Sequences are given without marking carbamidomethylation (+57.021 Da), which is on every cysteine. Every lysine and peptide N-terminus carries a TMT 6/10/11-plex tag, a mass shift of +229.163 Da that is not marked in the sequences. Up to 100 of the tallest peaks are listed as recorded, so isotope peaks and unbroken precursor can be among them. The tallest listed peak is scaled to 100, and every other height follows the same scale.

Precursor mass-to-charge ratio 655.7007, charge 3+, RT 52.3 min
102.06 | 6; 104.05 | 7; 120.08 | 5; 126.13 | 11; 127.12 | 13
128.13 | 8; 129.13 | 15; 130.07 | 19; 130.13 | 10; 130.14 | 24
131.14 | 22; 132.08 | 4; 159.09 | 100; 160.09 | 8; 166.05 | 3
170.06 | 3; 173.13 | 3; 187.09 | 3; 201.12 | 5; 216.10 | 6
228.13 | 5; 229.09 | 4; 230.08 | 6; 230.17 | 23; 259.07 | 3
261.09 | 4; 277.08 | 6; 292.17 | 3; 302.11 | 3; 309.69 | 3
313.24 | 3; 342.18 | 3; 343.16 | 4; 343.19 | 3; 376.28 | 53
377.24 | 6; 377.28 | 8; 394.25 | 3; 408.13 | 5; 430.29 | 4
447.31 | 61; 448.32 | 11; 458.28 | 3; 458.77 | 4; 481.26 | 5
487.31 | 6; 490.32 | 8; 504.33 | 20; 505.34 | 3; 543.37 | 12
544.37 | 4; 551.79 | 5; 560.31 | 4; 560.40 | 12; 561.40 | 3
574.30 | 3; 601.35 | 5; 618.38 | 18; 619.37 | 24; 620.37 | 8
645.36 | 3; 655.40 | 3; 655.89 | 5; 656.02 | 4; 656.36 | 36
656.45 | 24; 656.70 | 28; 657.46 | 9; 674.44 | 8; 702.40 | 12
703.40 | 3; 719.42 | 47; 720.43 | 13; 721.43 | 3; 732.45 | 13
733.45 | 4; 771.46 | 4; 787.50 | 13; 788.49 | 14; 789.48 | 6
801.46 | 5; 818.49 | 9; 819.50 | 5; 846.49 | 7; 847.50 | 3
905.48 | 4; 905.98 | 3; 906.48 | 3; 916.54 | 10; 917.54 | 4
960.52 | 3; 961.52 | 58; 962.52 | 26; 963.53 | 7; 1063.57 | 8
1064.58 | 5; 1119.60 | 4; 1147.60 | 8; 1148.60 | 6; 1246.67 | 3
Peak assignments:
376.28 y1 +K
504.33 y2 +Q
618.38 y3 +N
309.69 y3(2+)
719.42 y4 +T
818.49 y5 +V
1119.60 y7 +DW
560.31 y7(2+)
377.24 b1 +F
490.32 b2 +I
619.37 b3 +E
732.45 b4 +L
846.49 b5 +N
961.52 b6 +D
1147.60 b7 +W
1246.67 b8 +V
487.31 y2-NH3
702.40 y4-NH3
801.46 y5-NH3
551.79 y7-NH3(2+)
601.35 b3-H2O
173.13 VT-CO internal
201.12 VT internal
216.10 TN internal
228.13 LN internal
230.08 ND internal
302.11 DW internal
343.16 LND internal
102.06 imm(E)
120.08 imm(F)
159.09 imm(W)
230.17 whole tag
126.13 reporter ion
127.12 reporter ion
128.13 reporter ion
129.13 reporter ion
130.13 reporter ion
130.14 reporter ion
131.14 reporter ion
160.09 imm(W)+i
377.28 y1+i
505.34 y2+i
620.37 b3+i
703.40 y4-NH3+i
720.43 y4+i
721.43 y4+2i
733.45 b4+i
819.50 y5+i
847.50 b5+i
962.52 b6+i
963.53 b6+2i
1148.60 b7+i
Best hit: FIELNDWVTNQK
Probability: 0.99
Not ruled out: n/a
Modified residues: only the fixed ones; Molecular formula: C85[13C]8H143N19[15N]2O25; Error: +1.5 ppm; Precursor neutral mass: 1964.080 Da; Residues whose order the peaks leave open: none
Apparently also in the isolation window: TVILMEM[Oxidation]INNIAK [z=3] - b2 430.29, y2 447.31, b3 543.37, y3 560.40, b4 656.45, y4 674.44, b5 787.50, y5 788.49, b6 916.54, b7 1063.57

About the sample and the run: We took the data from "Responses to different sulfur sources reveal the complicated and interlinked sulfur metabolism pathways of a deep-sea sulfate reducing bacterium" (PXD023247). The specimen is from Oceanidesulfovibrio marinus. The sample: run type: fraction series; strain: CS1; material: cells. Cleaved with trypsin. Spectra from Q Exactive Plus, fragmentation method HCD.